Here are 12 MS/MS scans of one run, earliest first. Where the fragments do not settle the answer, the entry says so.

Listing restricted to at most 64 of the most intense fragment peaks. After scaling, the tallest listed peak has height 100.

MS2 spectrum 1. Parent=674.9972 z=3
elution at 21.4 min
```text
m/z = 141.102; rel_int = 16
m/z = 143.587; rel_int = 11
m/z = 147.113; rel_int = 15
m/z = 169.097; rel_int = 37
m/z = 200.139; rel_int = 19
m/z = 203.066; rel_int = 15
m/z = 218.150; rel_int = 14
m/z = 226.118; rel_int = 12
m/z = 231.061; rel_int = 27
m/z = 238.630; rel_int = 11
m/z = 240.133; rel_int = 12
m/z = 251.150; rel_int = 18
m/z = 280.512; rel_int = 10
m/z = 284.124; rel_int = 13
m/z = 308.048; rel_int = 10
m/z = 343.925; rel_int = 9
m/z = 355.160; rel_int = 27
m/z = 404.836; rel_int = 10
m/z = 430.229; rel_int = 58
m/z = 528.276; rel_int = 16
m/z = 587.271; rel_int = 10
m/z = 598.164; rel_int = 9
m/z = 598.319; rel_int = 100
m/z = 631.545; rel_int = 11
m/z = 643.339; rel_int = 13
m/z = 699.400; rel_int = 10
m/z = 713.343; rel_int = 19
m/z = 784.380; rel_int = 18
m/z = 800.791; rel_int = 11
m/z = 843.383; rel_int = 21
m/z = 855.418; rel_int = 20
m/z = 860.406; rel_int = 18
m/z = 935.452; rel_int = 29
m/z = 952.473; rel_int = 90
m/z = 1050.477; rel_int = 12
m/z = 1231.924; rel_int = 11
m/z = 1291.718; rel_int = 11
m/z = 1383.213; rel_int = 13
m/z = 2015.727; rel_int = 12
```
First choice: DDAKPTSQRAPAADPAPDAK isolated at M+1
Reliability: tentative
Alternative assignments: DDAKPTSQ[+0.9840]RAPAADPAPDAK (tentative)
Source protein: La ribonucleoprotein 1, translational regulator (LARP1, A0A671Y6Q2)
Marked peaks for the first candidate:
147.11,y1
218.15,y2
430.23,y4
598.32,y6
713.34,y7
784.38,y8
855.42,y9
952.47,y10
231.06,b2
843.38,b8
200.14,y2-18
935.45,y10-17
203.07,a2
141.10,internal AP-28
169.10,internal AP
240.13,internal APA
284.12,internal ADP
355.16,internal PAAD

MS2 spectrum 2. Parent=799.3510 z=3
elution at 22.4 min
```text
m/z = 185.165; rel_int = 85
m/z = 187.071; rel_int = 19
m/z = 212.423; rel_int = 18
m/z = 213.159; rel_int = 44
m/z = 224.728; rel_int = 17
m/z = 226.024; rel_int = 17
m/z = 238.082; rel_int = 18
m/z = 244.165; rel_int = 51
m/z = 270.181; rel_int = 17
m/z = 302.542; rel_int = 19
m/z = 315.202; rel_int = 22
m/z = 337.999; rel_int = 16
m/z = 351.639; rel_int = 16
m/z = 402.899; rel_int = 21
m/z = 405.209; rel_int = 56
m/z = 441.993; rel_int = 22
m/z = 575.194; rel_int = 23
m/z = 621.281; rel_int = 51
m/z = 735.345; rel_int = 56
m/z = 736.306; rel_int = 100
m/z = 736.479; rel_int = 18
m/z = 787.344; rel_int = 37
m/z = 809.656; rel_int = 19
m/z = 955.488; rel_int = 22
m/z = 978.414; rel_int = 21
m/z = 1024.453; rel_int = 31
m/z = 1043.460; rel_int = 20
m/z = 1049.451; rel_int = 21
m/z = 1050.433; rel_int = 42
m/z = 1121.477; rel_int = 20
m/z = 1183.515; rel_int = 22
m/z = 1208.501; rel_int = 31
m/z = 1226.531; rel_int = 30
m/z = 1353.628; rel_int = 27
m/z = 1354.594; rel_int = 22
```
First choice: LVGEGESDAQGQ[+0.9840]SASSRDSEGGGSK
Reliability: tentative
Alternative assignments: LVGEGESDAQ[+0.9840]GQSASSRDSEGGGSK (speculative); LVGEGESDAQGQSASSRDSEGGGSK isolated at M+1 (speculative)
Source protein: Prefoldin subunit 2 (PFDN2, A0A671VI89)
Marked peaks for the first candidate:
405.21,y5
621.28,y7
736.31,y8
213.16,b2
270.18,b3
787.34,b8
1043.46,b11
1049.45,y11-17
185.17,a2
187.07,internal GE

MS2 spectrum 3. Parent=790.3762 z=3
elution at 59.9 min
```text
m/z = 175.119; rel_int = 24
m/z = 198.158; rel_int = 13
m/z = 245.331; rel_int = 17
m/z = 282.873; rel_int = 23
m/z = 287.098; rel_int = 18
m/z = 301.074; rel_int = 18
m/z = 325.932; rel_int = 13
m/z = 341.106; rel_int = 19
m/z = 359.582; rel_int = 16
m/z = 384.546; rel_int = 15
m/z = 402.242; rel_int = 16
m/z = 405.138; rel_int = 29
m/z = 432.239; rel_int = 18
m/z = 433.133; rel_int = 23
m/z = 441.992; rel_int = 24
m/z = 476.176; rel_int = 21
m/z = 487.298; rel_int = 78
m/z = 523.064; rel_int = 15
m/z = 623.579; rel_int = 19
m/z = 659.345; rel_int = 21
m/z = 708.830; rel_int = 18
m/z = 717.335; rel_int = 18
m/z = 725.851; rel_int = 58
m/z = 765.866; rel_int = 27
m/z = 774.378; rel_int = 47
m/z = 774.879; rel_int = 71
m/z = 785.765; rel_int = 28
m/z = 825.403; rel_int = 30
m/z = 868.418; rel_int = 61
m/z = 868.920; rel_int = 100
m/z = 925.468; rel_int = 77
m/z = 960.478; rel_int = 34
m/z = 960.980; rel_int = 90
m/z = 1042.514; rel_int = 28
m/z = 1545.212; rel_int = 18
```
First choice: NNGYAISTPTN[+0.9840]EQYRGDGIAAR
Reliability: fair
Alternative assignments: NNGYAISTPTNEQ[+0.9840]YRGDGIAAR (speculative)
Marked peaks for the first candidate:
175.12,y1
487.30,y5
659.35,y7
774.88,y14^2
825.40,y15^2
868.92,y16^2
925.47,y17^2
960.98,y18^2
1042.51,y19^2
765.87,y14-18^2

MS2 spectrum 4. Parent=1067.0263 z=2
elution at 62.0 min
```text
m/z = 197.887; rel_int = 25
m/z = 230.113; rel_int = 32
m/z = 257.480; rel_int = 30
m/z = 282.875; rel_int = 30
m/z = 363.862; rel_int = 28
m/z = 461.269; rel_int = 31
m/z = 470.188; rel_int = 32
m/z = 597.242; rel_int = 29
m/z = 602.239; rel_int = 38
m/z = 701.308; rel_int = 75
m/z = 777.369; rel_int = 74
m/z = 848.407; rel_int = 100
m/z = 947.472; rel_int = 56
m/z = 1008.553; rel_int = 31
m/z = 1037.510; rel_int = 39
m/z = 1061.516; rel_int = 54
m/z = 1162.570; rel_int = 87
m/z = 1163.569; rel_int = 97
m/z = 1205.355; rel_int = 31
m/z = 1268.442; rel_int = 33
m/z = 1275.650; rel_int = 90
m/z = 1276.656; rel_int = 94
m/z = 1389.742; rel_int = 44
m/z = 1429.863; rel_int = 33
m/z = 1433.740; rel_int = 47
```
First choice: SAAEENVRLTN[+0.9840]VASNDNSLK
Reliability: speculative
Alternative assignments: SAAEEN[+0.9840]VRLTNVASNDNSLK (speculative); SAAEENVRLTNVASNDNSLK isolated at M+1 (speculative)
Marked peaks for the first candidate:
461.27,y4
777.37,y7
848.41,y8
947.47,y9
230.11,b3
602.24,b6
701.31,b7
470.19,b5-18

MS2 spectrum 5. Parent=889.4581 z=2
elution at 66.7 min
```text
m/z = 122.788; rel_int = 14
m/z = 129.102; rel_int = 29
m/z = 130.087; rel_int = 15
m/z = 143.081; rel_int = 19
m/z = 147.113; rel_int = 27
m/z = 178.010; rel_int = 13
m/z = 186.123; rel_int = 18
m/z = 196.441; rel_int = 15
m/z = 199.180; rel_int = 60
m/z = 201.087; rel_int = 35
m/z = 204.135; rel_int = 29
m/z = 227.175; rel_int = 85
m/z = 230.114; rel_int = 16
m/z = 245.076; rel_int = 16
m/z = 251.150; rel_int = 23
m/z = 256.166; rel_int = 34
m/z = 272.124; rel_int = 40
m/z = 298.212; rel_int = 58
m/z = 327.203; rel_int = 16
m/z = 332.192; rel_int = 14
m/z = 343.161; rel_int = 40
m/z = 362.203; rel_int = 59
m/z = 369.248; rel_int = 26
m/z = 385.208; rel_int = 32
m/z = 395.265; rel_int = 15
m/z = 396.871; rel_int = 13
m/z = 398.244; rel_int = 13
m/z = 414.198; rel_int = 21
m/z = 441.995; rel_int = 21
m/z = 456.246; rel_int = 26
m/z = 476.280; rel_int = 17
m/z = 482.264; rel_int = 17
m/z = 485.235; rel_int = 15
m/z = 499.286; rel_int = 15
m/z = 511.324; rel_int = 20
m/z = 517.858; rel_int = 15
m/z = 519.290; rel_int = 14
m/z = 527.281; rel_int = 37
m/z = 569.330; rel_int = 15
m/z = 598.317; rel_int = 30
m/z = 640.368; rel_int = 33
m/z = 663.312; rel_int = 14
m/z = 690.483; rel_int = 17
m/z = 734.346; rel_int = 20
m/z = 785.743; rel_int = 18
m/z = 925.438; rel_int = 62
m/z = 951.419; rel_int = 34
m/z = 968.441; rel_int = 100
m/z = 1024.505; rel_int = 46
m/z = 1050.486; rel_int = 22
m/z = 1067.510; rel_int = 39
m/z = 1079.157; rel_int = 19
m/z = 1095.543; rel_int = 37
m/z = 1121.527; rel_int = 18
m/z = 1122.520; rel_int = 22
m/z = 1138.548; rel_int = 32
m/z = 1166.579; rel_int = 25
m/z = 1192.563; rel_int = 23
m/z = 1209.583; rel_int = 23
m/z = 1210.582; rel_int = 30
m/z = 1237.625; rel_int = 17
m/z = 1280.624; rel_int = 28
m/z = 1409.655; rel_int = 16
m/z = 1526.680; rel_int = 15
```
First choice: LLAAEAAAVGYNDR[+0.9840]SAGK
Reliability: good
Chemical formula: C76H124N22O27
Calculated monoisotopic mass: 1776.9006 Da
Bond coverage: 12 of 17
Source protein: Desmoplakin b (LOC115591463, A0A671W225)
Marked peaks:
147.11,y1
204.14,y2
362.20,y4
519.29,y5
968.44,y9
1067.51,y10
1138.55,y11
1209.58,y12
1280.62,y13
1409.66,y14
227.18,b2
298.21,b3
369.25,b4
569.33,b6
640.37,b7
129.10,y1-18
130.09,y1-17
186.12,y2-18
951.42,y9-17
1050.49,y10-17
1121.53,y11-17
1192.56,y12-17
199.18,a2
143.08,internal AA
201.09,internal AE
256.17,internal LAA
272.12,internal AAE
343.16,internal AAEA
385.21,internal LAAE
1210.58,y12 13C

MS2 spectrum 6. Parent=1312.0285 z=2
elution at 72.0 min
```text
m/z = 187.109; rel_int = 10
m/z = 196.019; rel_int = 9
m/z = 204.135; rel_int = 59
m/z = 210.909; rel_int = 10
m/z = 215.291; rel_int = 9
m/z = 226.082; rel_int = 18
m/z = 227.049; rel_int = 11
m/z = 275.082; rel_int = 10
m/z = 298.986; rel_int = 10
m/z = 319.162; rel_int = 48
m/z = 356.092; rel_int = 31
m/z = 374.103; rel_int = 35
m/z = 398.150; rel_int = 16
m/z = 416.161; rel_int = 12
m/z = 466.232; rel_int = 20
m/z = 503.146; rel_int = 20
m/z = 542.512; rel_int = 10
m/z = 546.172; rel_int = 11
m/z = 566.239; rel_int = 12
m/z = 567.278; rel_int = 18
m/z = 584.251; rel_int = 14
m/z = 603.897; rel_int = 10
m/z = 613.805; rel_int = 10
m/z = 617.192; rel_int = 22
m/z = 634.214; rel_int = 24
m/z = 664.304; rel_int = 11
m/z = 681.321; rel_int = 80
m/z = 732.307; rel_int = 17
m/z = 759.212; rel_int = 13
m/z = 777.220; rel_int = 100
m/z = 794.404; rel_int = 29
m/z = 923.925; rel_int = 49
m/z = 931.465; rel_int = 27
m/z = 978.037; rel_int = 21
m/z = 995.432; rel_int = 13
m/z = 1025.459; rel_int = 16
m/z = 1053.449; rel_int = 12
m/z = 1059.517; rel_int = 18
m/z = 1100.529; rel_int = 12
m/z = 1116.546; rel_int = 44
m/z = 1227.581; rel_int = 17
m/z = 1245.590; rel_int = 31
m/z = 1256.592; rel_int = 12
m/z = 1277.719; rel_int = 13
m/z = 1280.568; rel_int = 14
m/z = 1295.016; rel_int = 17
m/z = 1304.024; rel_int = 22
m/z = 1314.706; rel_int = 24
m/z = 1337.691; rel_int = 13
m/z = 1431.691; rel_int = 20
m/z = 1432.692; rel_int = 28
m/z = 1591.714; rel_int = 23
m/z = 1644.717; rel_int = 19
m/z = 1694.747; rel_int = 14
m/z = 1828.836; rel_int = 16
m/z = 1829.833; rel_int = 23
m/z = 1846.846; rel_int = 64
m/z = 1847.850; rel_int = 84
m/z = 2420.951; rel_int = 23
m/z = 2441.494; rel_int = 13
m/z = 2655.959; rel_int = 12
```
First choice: C[+39.9949]TEENC[+57.0215]PGTC[+57.0215]SVEGGAHINTFDGK
Reliability: fair
Marked peaks:
204.14,y2
319.16,y3
466.23,y4
567.28,y5
681.32,y6
794.40,y7
931.47,y8
1059.52,y10
1116.55,y11
1245.59,y12
1431.69,y14
1591.71,y15
1846.85,y18
923.93,y18^2
374.10,b3
503.15,b4
617.19,b5
777.22,b6
187.11,y2-17
1227.58,y12-18
1828.84,y18-18
1829.83,y18-17
995.43,y19-17^2
227.05,b2-18
356.09,b3-18
759.21,b6-18
275.08,internal NC[+57.0215]
416.16,internal C[+57.0215]PGT
1432.69,y14 13C
1847.85,y18 13C

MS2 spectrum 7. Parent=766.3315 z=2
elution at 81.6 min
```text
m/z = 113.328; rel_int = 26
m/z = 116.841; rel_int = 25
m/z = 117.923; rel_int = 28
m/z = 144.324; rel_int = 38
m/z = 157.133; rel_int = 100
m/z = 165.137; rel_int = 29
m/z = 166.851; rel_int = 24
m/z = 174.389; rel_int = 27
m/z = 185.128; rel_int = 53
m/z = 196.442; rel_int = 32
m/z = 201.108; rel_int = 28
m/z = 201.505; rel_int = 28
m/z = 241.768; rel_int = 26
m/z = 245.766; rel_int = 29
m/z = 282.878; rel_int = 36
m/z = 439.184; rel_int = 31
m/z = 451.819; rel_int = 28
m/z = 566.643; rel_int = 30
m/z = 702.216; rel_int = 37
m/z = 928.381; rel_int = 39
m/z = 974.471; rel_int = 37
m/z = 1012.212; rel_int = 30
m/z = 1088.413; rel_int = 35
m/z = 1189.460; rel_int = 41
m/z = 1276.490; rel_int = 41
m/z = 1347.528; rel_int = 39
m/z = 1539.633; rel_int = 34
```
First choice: AIASTC[+57.0215]LLDSEGGSE and a sodium ion in place of a proton (+21.982 Da), position not fixed by the fragments
Reliability: tentative
Marked peaks:
702.22,y7
928.38,y9
1088.41,y10
1189.46,y11
1276.49,y12
1347.53,y13
185.13,b2
157.13,a2

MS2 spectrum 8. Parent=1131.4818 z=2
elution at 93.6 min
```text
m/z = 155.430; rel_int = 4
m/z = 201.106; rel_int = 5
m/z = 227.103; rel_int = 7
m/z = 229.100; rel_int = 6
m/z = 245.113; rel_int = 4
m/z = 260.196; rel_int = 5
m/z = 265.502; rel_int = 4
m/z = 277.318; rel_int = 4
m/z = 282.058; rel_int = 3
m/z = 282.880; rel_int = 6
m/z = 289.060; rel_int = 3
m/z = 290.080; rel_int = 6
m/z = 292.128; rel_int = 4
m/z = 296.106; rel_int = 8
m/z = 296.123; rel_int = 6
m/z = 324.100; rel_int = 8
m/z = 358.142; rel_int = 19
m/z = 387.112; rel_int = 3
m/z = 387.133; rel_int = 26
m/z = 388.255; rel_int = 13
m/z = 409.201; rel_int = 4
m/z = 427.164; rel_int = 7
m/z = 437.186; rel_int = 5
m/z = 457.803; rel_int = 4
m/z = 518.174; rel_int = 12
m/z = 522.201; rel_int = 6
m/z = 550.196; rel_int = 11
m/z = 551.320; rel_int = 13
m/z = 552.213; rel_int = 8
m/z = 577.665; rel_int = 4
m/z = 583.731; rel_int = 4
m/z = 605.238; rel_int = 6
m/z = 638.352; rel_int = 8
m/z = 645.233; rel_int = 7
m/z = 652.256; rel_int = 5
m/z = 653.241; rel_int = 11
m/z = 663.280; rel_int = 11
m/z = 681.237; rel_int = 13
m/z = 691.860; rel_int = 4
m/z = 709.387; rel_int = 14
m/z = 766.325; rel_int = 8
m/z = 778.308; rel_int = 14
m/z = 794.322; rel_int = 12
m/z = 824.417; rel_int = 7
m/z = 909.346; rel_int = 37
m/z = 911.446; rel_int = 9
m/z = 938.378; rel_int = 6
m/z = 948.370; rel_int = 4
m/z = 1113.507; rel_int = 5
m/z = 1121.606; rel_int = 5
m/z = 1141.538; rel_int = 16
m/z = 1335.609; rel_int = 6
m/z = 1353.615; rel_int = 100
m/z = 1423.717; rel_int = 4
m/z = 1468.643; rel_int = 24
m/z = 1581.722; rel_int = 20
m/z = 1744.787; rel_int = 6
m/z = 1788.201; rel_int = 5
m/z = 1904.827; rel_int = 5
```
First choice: MPEC[+57.0215]YLDPDTESDASYGALK
Reliability: fair
Marked peaks:
260.20,y2
388.26,y4
551.32,y5
638.35,y6
709.39,y7
824.42,y8
911.45,y9
1141.54,y11
1353.62,y13
1468.64,y14
1581.72,y15
1744.79,y16
1904.83,y17
229.10,b2
358.14,b3
518.17,b4
681.24,b5
794.32,b6
909.35,b7
1335.61,y13-18
201.11,a2
653.24,a5
766.33,a6
227.10,internal PE
290.08,internal EC[+57.0215]
292.13,internal YGA
296.11,internal C[+57.0215]Y-28
324.10,internal C[+57.0215]Y
387.13,internal PEC[+57.0215]
437.19,internal C[+57.0215]YL
550.20,internal PEC[+57.0215]Y
552.21,internal C[+57.0215]YLD
645.23,internal PDTESD
663.28,internal PEC[+57.0215]YL
778.31,internal PEC[+57.0215]YLD

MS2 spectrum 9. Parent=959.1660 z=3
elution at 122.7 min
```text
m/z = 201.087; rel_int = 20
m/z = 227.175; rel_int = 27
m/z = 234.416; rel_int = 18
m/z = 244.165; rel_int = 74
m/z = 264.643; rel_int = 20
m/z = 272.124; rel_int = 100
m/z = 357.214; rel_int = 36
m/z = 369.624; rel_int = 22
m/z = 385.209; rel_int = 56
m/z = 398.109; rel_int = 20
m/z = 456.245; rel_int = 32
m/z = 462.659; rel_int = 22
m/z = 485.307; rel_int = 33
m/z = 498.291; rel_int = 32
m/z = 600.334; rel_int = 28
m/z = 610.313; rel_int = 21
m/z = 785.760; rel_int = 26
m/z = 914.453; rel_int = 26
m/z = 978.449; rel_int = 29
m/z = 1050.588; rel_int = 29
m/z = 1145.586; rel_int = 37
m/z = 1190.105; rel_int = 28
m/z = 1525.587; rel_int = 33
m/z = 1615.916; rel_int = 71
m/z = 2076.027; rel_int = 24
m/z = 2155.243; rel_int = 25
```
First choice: AAELIASC[+57.0215]AQNMPQVQLHLLSN[+0.9840]GALPK
Reliability: good
Chemical formula: C124H207N35O39S2
Calculated monoisotopic mass: 2874.4732 Da
Bond coverage: 9 of 26
Source protein: Hsp70-binding protein 1 (HSPBP1, A0A671VRU3)
Marked peaks:
244.17,y2
485.31,y5
600.33,y6
1050.59,y10
1615.92,y15
272.12,b3
385.21,b4
498.29,b5
2076.03,b19
357.21,a4
201.09,internal AE
227.18,internal LI

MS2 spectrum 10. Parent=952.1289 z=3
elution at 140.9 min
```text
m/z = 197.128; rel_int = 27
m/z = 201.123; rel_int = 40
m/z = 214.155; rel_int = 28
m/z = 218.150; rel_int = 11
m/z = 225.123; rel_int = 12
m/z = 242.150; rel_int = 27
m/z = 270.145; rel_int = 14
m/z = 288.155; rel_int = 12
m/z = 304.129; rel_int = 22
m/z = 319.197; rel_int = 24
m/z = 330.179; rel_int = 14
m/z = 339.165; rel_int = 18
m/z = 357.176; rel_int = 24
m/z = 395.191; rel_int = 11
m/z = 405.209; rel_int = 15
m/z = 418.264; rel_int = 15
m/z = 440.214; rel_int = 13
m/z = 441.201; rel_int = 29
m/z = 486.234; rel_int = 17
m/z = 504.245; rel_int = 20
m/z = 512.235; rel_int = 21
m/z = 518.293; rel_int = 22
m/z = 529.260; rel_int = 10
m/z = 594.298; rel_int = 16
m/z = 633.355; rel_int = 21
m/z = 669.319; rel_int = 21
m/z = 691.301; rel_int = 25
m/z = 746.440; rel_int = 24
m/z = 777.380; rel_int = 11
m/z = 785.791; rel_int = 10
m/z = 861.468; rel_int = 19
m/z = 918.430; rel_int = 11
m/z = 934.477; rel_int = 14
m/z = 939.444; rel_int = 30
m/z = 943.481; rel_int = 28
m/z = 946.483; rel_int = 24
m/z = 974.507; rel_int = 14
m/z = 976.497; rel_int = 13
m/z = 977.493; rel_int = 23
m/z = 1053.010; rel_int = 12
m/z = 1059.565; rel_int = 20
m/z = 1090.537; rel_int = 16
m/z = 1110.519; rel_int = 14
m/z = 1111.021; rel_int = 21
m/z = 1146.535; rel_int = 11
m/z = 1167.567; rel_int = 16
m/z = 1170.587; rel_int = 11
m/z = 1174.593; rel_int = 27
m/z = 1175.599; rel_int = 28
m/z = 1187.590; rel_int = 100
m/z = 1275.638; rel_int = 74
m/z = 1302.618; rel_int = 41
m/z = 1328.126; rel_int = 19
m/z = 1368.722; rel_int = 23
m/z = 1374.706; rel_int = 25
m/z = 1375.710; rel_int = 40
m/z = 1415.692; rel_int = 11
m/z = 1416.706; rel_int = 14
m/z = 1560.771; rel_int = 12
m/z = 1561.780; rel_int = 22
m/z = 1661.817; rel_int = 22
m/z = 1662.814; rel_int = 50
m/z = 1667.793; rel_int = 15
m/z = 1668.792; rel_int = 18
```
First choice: unknown

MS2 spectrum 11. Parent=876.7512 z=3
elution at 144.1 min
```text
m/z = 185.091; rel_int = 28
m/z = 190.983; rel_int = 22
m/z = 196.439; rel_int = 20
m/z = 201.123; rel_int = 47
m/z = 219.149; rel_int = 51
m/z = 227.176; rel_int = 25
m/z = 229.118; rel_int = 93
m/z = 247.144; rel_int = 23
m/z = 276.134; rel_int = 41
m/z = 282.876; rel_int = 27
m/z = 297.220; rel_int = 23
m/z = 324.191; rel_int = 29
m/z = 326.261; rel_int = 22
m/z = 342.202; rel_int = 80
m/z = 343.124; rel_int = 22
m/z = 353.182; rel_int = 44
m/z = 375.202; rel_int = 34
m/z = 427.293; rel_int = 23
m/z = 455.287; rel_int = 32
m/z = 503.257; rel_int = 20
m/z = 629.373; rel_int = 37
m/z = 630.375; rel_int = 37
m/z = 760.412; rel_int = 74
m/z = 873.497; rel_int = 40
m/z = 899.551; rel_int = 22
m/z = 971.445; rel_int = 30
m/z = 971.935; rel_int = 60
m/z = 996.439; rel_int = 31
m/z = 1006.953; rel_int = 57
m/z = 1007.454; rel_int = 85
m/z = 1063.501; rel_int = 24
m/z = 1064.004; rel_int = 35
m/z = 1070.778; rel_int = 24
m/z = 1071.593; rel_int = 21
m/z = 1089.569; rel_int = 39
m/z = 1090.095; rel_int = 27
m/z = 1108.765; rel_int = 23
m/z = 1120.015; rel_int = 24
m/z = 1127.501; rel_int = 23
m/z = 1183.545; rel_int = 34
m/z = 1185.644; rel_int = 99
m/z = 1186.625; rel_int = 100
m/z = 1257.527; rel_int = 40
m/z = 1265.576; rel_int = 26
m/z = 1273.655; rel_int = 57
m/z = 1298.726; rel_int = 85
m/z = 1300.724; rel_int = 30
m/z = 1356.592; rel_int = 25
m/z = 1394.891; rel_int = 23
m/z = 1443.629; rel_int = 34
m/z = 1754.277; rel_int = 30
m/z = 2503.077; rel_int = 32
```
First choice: VFQQLAGDDMEVSPSELMNILNR, carrying a sodium ion in place of a proton (+21.982 Da) at an undetermined site
Reliability: good
Source protein: Calpain small 1a (capns1a, U5YQT2)
Marked peaks:
629.37,y5
760.41,y6
873.50,y7
1089.57,y9
1186.63,y10
1273.66,y11
971.45,y17^2
1006.95,y18^2
1063.50,y19^2
247.14,b2
375.20,b3
503.26,b4
996.44,b9
219.15,a2
1007.45,y18^2 13C
1064.00,y19^2 13C

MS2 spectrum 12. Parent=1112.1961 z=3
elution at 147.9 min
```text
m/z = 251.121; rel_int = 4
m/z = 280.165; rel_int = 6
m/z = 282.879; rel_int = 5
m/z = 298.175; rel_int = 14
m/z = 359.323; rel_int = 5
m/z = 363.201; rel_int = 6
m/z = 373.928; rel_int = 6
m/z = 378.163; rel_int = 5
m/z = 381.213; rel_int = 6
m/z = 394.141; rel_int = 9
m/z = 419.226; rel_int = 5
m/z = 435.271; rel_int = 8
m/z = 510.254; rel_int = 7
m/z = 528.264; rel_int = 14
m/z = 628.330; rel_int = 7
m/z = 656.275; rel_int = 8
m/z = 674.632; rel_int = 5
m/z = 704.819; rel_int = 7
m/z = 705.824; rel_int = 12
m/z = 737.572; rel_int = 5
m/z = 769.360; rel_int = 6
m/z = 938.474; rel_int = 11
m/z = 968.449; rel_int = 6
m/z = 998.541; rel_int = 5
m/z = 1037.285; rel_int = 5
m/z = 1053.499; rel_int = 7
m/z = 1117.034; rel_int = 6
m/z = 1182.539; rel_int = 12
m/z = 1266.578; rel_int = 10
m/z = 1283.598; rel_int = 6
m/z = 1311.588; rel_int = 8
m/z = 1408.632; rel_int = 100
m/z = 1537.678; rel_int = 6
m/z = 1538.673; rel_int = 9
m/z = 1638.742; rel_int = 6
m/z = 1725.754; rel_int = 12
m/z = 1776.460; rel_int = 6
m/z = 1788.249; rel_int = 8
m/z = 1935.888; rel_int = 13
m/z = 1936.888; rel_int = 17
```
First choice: MFDYVINDLTAVP[+15.9949]ISTEPEEDSTWEFLR isolated at M+1
Reliability: fair
Alternative assignments: M[+15.9949]FDYVINDLTAVPISTEPEEDSTWEFLR isolated at M+1 (speculative)
Source protein: Spermine synthase (SMS, A0A671TST9)
Marked peaks for the first candidate:
435.27,y3
938.47,y7
1053.50,y8
1182.54,y9
1311.59,y10
1408.63,y11
704.82,y11^2
1537.68,y12
1638.74,y13
1725.75,y14
394.14,b3
656.28,b5
769.36,b6
1283.60,b11
1266.58,b11-17
251.12,a2
378.16,internal DYV
1538.67,y12 13C

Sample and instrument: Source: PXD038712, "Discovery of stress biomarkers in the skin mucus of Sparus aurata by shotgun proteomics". Derived from Sparus aurata. Skin mucus diluted, solubilised with DTT/EDTA buffer, cleaned up with a 2D clean-up kit, SP3 preparation, trypsin/LysC digestion; nanoLC C18 (50 cm) on Q Exactive, positive DDA top-10 HCD. Conditions of this sample: material: skin mucus; treatment: hypoxia. Digestion: trypsin. Instrument = Q Exactive.